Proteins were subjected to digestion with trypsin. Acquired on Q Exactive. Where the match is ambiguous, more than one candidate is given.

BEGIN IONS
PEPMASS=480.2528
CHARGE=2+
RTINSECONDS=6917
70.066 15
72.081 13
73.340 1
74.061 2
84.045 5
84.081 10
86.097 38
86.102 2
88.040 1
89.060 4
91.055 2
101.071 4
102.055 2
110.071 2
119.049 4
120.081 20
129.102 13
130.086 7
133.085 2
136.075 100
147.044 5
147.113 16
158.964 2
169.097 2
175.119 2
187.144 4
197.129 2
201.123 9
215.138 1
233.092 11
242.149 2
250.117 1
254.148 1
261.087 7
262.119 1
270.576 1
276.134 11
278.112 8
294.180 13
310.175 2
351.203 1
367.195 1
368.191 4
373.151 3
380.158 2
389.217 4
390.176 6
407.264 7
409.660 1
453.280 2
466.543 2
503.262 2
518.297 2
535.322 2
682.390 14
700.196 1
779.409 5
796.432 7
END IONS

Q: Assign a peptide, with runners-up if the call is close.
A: YNFQLFK
Estimated probability: 0.99
Lower-ranked matches: n/a

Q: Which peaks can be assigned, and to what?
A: Q-17 immonium at 84.045 | K-17 immonium at 84.081 | L/I immonium at 86.097 | Q immonium at 101.071 | F immonium at 120.081 | y1-18 at 129.102 | y1-17 at 130.086 | Y immonium at 136.075 | y1 at 147.113 | int. QL at 242.149 | a2 at 250.117 | b2-17 at 261.087 | int. NF at 262.119 | int. FQ at 276.134 | b2 at 278.112 | y2 at 294.180 | int. FQL at 389.217 | int. NFQ at 390.176 | y3 at 407.264 | int. NFQL at 503.262 | y4-17 at 518.297 | y4 at 535.322 | y5 at 682.390 | y6-17 at 779.409 | y6 at 796.432

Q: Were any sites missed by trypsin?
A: It has none.

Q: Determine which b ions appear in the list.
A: b2.